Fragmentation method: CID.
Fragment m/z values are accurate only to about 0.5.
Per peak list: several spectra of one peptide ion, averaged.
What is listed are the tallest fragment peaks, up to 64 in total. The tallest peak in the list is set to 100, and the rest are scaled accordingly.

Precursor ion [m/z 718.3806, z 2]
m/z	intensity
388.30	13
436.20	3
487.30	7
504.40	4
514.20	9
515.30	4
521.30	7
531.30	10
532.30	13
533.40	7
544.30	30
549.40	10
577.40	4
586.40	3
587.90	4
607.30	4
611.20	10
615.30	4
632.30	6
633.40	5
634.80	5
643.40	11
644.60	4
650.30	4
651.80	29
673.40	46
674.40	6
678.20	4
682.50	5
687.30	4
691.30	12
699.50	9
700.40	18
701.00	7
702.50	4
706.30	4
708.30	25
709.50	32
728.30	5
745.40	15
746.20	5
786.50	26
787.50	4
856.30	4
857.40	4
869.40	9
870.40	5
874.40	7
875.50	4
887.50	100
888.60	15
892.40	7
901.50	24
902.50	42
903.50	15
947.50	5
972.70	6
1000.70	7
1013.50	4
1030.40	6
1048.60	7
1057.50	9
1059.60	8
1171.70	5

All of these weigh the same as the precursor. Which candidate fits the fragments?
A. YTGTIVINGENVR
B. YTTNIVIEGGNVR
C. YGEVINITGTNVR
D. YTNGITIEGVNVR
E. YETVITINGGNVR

D
b and y ions that find a matching peak: 5 for A, 4 for B, 5 for C, 15 for D and 2 for E.

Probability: 99%
Assignments: {"y8": 887.50, "y6": 673.40, "p-H2O^2+": 709.50, "y5": 544.30, "y7": 786.50, "b7-H2O": 745.40, "y8 13C": 888.60, "y3": 388.30, "b5-NH3": 532.30, "b5": 549.40, "b5-H2O": 531.30, "y10": 1057.50, "b8-H2O": 874.40, "y4": 487.30, "b8": 892.40, "y9": 1000.70, "b10": 1048.60, "a5": 521.30, "b6-H2O": 632.30, "y6 13C": 674.40, "y11": 1171.70, "y7 13C": 787.50, "b6": 650.30, "b4": 436.20, "y11^2+": 586.40}